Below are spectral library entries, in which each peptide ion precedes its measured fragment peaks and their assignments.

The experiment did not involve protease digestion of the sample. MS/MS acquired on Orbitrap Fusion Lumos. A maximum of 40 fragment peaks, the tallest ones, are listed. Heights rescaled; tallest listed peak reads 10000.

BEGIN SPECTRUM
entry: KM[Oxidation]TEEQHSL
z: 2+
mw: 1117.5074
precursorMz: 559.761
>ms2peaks
	110.071: 1855 imm. H
	129.102: 8789
	178.152: 406
	200.139: 698
	212.139: 656 b2-CH4SO
	219.133: 637 y2
	226.154: 1788
	297.191: 632
	338.181: 384 y3-H2O
	354.249: 390
	356.192: 1044 y3
	418.696: 483
	471.216: 518
	496.322: 852
	607.405: 360
	613.291: 345 y5
	699.328: 1049 b6-CH4SO
	712.288: 453
	742.338: 420 y6
	745.315: 436 b6-H2O
	746.300: 472 b6-NH3
	763.325: 2312 b6
	825.370: 490 y7-H2O
	843.381: 2205 y7
	872.390: 1769 a7
	900.390: 2496 b7
	905.397: 369
	923.418: 886 b8-CH4SO
	926.416: 1200 y8-CH4SO
	942.391: 599
	969.404: 751 b8-H2O
	972.407: 413 y8-H2O
	987.417: 2930 b8
	990.416: 1930 y8
	1005.426: 1107
	1036.505: 2059
	1054.512: 4709
	1083.481: 906
	1100.501: 3767
	1118.509: 10000 precursor
END SPECTRUM
P(correct): 0.99

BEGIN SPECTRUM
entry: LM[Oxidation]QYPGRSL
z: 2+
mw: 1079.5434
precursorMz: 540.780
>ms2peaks
	122.081: 447
	129.102: 1775
	136.075: 1970 imm. Y
	143.117: 445
	169.133: 388
	180.101: 4243
	182.080: 398
	187.143: 458
	197.127: 519 b2-CH4SO
	200.139: 1082
	228.133: 705
	261.126: 1775 b2
	264.133: 416
	276.100: 571 M[Oxidation]Q internal
	325.186: 583 b3-CH4SO
	334.142: 518
	389.184: 1720 b3
	402.678: 390
	427.745: 588
	452.235: 935
	460.775: 622
	466.716: 388 b8-NH3^2
	484.289: 378
	529.307: 7886 y5
	601.357: 498
	635.313: 441
	637.332: 466
	692.371: 4370 y6
	741.397: 1660
	800.357: 591
	802.422: 459 y7-H2O
	803.401: 880 y7-NH3
	820.428: 10000 y7
	838.443: 825
	854.479: 1516
	867.417: 697
	967.474: 1626
	980.500: 3801
	1016.547: 2517
	1052.576: 1705
END SPECTRUM
P(correct): 0.99

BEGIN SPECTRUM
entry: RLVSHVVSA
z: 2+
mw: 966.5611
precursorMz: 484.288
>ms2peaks
	110.071: 257 imm. H
	129.102: 1469
	136.075: 1152
	165.054: 528
	177.086: 439 y2
	182.081: 1418
	187.107: 319 VS internal
	226.155: 193
	251.101: 201
	254.149: 216
	269.112: 685
	376.188: 197
	435.209: 191
	456.291: 363 b4
	466.726: 247
	467.261: 167
	471.218: 208
	488.246: 156
	550.296: 292
	565.355: 1896 a5
	568.308: 418
	575.338: 526 b5-H2O
	585.333: 235
	593.350: 10000 b5
	652.292: 253
	664.424: 1674 a6
	665.324: 231
	669.320: 243
	682.350: 739
	692.417: 5186 b6
	700.357: 297
	751.371: 410
	752.354: 303
	763.495: 756 a7
	769.387: 280
	787.393: 392
	791.484: 1486 b7
	860.505: 521 b8-H2O
	878.519: 607 b8
	967.570: 941 precursor
END SPECTRUM
P(correct): 0.99

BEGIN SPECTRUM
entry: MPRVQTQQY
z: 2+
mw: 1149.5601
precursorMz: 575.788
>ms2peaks
	101.070: 798 imm. Q
	104.053: 1044 imm. M
	136.075: 1259 imm. Y
	165.054: 523
	182.081: 1740 y1
	230.113: 505 QT internal
	240.097: 356
	247.107: 466
	292.128: 2162 y2-H2O
	293.112: 2356 y2-NH3
	310.139: 942 y2
	355.699: 425
	385.200: 478 b3
	404.143: 591
	484.268: 446 b4
	584.332: 493 a5
	612.327: 3394 b5
	685.379: 1072 a6
	695.363: 1814 b6-H2O
	710.392: 821 PRVQTQ internal
	713.374: 3223 b6
	730.401: 1896
	797.405: 801
	813.438: 2445 a7
	821.424: 337
	823.422: 1508 b7-H2O
	838.451: 896
	841.432: 10000 b7
	858.458: 1282
	922.474: 375 y7
	934.452: 355
	941.500: 996 a8
	952.468: 1021 b8-NH3
	969.491: 3604 b8
	985.472: 565
	1002.497: 1072 y8-NH3
	1019.527: 1409 y8
	1098.501: 463
	1115.526: 323
	1133.538: 360
END SPECTRUM
P(correct): 0.99

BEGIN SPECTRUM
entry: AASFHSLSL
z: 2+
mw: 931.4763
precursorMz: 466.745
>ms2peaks
	101.071: 1263
	102.055: 1038
	110.071: 2036 imm. H
	115.086: 4180 a2
	120.080: 10000 imm. F
	129.102: 3120
	132.102: 3635 y1
	136.075: 1075
	143.081: 2367 b2
	143.117: 1692
	173.128: 1172
	201.086: 3857
	219.133: 3455 y2
	372.165: 2117 SFH internal
	459.197: 1881 SFHS internal
	514.238: 1088 b5
	554.270: 2117
	556.307: 1439 y5
	572.281: 1475
	583.261: 1415 b6-H2O
	601.272: 2058 b6
	641.302: 1453
	659.313: 1649
	668.347: 1101
	686.360: 1224 a7
	696.345: 1520 b7-H2O
	714.354: 994 b7
	734.430: 1760
	783.377: 1854 b8-H2O
	790.408: 2152 y7
	791.457: 4409
	801.383: 1261 b8
	861.440: 1304 y8
	876.539: 7690
	904.535: 6880
	920.491: 1934
	1005.580: 3826
	1015.564: 1439
	1033.575: 7402
	1180.650: 1033
END SPECTRUM
P(correct): 0.99